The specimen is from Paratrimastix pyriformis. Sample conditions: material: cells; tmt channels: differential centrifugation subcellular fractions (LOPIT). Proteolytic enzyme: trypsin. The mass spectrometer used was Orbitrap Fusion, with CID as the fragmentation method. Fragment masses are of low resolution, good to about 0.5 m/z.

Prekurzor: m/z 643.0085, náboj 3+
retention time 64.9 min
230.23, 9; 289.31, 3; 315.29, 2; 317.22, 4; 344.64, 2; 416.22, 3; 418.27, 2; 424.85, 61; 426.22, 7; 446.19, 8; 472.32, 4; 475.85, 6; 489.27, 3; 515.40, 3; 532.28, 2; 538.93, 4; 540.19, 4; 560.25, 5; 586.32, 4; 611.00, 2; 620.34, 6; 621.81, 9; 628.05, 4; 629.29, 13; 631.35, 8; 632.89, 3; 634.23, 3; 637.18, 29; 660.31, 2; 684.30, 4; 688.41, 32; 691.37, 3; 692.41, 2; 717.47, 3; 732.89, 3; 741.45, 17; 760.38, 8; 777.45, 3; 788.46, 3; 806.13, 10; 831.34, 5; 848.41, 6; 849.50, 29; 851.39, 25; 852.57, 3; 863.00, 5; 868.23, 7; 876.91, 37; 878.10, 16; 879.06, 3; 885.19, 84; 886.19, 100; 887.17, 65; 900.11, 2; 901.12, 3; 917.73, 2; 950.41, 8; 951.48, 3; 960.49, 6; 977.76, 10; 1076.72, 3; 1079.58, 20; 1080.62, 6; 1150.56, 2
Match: (tmt)-SENQYVEAMNK(tmt)R 99%
Mods: a TMT 6/10/11-plex tag on the N-terminus and a TMT 6/10/11-plex tag on K11
Theoretical neutral mass: 1926.0035 Da
Precursor mass error: +0.1 ppm
Intensity explained: 45%
Cleavages seen: 9 of 11
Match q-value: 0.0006
Source protein: PUB domain-containing protein (PAPYR_6778, A0ABQ8UED5)
Species: Paratrimastix pyriformis
Residues the ladder does not order: M9-K11
Explained peaks:
424.85	y(5)++
876.91	b(11)++
688.41	b(4)
637.18	parent-H2O+++
851.39	b(5)
1079.58	b(7)
741.45	y(10)++
629.29	y(3)-NH3
977.76	y(6)
806.13	y(11)++
950.41	b(6)
760.38	y(4)-NH3
446.19	b(2)
620.34	y(8)++
1080.62	b(7) isotope
475.85	b(6)++
848.41	y(5)
560.25	b(3)
538.93	y(7)++
684.30	y(9)++
317.22	b(1)
777.45	y(4)
1076.72	y(7)
515.40	y(2)-NH3
289.31	a(1)
852.57	b(5) isotope
951.48	b(6) isotope
418.27	a(2)
1150.56	b(8)